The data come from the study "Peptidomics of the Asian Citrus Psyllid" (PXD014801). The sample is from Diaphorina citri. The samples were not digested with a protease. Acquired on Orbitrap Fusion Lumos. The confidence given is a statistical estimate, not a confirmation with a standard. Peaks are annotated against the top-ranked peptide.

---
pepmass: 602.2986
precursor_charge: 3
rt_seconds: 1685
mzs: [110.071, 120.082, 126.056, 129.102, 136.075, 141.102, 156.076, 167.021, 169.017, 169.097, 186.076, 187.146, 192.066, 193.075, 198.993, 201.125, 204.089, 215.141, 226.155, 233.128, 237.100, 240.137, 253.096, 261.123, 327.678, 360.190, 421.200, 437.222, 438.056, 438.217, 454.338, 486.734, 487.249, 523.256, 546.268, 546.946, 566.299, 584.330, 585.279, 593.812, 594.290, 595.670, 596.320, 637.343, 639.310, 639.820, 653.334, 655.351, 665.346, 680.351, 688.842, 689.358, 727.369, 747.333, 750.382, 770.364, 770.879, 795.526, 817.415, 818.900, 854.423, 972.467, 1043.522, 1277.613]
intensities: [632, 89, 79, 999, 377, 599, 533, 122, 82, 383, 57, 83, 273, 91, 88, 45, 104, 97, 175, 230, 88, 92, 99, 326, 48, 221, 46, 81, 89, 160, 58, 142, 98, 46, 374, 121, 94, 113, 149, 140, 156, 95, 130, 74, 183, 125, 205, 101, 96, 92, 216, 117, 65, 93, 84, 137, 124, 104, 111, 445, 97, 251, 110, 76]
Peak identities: Imm-H = 110.071; Imm-Y = 136.075; a2 = 141.102; y1 = 156.076; b2 = 169.097; PK internal = 226.155; PY-28 internal = 233.128; AAP internal = 240.137; PY internal = 261.123; PYV internal = 360.190; y4 = 421.200; y7^2+ = 438.217; y8^2+ = 486.734; PYVY internal = 523.256; y14^3+ = 546.268; PYVYA internal = 594.290; y11^2+ = 639.310; y12^2+ = 688.842; y6 = 747.333; y13^2+ = 770.364; y14^2+ = 818.900; y15^2+ = 854.423; y8 = 972.467; y9 = 1043.522; y11 = 1277.613
Plausible peptides:
1. PAPYVYAAPKYYGAHH: 99%
PTMs: none
Formula: C88H117N21O21
Calculated monoisotopic mass: 1803.8733 Da
Error: +0.4 ppm
Intensity explained: 55%
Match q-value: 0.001
Protein match: Adhesive plaque matrix protein-like (LOC103514031, A0A1S4EHC4)
Organism: Diaphorina citri